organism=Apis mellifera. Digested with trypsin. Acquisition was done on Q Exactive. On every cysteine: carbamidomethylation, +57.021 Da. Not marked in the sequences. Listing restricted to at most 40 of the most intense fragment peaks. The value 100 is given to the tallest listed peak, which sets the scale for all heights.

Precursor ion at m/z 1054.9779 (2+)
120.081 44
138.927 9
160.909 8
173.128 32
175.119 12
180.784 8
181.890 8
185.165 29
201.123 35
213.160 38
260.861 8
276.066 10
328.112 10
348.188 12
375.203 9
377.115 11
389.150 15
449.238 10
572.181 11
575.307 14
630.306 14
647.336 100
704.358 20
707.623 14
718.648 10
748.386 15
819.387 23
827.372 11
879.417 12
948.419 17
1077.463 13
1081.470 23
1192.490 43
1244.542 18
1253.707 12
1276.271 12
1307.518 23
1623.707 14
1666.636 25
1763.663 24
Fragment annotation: y3 = 348.188, y4 = 449.238, y6 = 647.336, y7 = 748.386, y8 = 879.417, y10 = 1081.470, y11 = 1244.542, y14 = 1623.707, b2 = 213.160, y6-NH3 = 630.306, a2 = 185.165, internal-CDT = 377.115, internal-LCD = 389.150
Rank 1: LVLCDTYYSDMTPTTSNK (confidence 99%)
Chemical formula: C90H141N21O33S2; Calculated mass: 2107.9442 Da; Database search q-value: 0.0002; From protein: glutamine synthetase (410066, A0A7M7IHS6); Residues: 138-155; Organism: Apis mellifera; Precursor neutral mass: 2107.941 Da; Order not fixed by the main ion series: L1-V2, L3-C4, D5-Y7, S9-D10, P13-T14, S16-K18
Probably co-isolated: SLFPDDEDDEEDESLAER/2 at m/z 1055.93, with y1 = 175.119, b2 = 201.123, y6 = 704.358, y7 = 819.387, y9 = 1077.463, y10 = 1192.490, y11 = 1307.518, y15 = 1763.663